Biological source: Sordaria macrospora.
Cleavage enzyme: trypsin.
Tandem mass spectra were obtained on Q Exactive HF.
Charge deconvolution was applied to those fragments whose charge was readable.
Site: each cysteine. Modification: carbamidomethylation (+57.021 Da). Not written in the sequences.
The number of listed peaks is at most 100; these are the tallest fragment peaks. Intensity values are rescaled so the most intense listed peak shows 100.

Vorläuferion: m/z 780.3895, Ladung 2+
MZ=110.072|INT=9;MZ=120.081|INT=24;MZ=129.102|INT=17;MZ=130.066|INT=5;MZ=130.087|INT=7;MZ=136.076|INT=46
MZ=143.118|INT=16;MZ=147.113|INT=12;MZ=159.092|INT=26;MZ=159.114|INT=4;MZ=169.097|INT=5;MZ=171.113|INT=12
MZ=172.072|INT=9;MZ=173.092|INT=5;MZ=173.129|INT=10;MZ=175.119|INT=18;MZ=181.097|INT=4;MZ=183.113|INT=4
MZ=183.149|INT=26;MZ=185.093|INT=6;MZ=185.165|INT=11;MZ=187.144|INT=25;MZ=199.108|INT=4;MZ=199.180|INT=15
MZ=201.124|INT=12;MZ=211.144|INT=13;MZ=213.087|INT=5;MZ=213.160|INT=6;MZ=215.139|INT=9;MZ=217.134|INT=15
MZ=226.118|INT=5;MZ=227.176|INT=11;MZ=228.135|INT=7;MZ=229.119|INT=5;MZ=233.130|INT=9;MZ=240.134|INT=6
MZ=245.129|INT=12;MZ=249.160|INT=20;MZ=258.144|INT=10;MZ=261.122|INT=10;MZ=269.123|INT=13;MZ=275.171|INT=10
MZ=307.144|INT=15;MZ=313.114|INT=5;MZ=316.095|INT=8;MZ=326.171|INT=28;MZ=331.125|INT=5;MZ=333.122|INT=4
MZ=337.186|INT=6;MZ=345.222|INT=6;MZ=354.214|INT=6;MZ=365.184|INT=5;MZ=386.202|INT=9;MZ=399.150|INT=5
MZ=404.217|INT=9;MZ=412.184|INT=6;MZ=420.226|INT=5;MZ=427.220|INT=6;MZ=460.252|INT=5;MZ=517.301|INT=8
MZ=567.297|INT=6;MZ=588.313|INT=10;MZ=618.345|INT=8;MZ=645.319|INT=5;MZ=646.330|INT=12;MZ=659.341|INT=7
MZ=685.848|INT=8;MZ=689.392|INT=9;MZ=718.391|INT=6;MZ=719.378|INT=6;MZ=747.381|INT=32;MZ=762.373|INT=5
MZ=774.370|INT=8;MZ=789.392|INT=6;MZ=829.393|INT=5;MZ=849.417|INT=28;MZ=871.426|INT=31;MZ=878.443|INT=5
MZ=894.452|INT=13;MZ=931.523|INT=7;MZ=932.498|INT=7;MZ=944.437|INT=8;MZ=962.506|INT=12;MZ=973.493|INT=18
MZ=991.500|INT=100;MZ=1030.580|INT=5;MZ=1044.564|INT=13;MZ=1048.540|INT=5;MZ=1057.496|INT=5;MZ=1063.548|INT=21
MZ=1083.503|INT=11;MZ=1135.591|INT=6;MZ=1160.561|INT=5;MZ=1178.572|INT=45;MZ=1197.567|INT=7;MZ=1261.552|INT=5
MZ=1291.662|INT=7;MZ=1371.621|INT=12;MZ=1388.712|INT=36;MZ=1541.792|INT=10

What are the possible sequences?
GNPLDTLCATLEQK (prob. 99%)

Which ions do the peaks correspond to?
{"129.102": "y1-H2O+", "130.087": "y1-NH3+", "147.113": "y1+", "172.072": "b2+", "258.144": "y2-NH3+", "269.123": "b3+", "275.171": "y2+", "326.171": "internal-PLD", "333.122": "internal-CAT", "365.184": "b4-NH3+", "386.202": "y3-H2O+", "404.217": "y3+", "427.220": "internal-PLDT", "517.301": "y4+", "618.345": "y5+", "646.330": "y11++", "685.848": "y12-H2O++", "689.392": "y6+", "849.417": "y7+", "962.506": "y8+", "1063.548": "y9+", "1160.561": "y10-H2O+", "1178.572": "y10+", "1291.662": "y11+", "1388.712": "y12+"}

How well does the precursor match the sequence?
The calculated value is m/z 780.3903, and the resulting error is -1.1 ppm.